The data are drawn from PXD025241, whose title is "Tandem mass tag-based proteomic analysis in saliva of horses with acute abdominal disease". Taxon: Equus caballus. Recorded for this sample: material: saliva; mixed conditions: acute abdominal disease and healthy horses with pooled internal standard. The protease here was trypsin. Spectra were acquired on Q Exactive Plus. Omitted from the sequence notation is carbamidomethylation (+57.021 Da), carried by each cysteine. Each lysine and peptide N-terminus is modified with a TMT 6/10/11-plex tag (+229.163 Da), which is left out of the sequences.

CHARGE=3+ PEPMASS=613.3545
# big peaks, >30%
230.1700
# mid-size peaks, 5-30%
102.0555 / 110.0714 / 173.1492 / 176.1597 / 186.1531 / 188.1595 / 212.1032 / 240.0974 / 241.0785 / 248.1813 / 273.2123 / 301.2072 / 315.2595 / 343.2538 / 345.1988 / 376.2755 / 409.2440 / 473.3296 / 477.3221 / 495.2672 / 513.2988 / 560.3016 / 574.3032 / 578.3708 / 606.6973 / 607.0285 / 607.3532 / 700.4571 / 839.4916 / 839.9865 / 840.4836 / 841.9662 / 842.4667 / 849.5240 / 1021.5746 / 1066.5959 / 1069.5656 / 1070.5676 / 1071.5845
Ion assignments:
y1	376.28
y2	477.32
y3	578.37
y6	849.52
y8	1021.57
b1	345.20
b3++	409.24
b5++	495.27
b7++	574.30
p-H2O+++	607.35
whole tag	230.17
Match: DKDGDGTITTK, probability 99%
Modifications: only the fixed ones
Calculated mass: 1837.0401 Da
Mass error: +0.8 ppm
Explained intensity: 47%
Stretches of unproven order: K2-D3, G4-D5, G6-T7